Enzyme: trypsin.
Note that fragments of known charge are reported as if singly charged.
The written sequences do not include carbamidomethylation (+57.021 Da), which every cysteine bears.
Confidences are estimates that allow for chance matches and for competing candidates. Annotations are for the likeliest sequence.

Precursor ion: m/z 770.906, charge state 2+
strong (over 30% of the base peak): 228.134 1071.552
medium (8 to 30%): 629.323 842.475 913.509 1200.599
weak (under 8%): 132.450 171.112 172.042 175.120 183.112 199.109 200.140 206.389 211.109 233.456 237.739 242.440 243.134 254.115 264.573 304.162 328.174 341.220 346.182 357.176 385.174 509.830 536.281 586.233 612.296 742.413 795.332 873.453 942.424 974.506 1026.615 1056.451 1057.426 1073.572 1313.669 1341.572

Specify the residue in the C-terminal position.
Arginine [R].

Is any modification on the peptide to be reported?
No, none.

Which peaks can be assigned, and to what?
175.12 (y1), 629.32 (y5), 742.41 (y6), 873.45 (y7), 974.51 (y8), 1071.55 (y9), 536.28 (y9²⁺), 1200.60 (y10), 1313.67 (y11), 228.13 (b2), 341.22 (b3), 612.30 (y5-NH3), 211.11 (b2-NH3), 200.14 (a2), 171.11 (int PT-CO), 199.11 (int PT), 243.13 (int LE), 346.18 (int TML), 357.18 (int NLE)

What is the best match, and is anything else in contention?
  LNLEPTMLPEEVR	secure

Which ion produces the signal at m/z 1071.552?
The ion y9 gives the peak at m/z 1071.552; it corresponds to the last 9 residues (PTMLPEEVR), charge 1+.

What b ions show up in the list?
b2 and b3.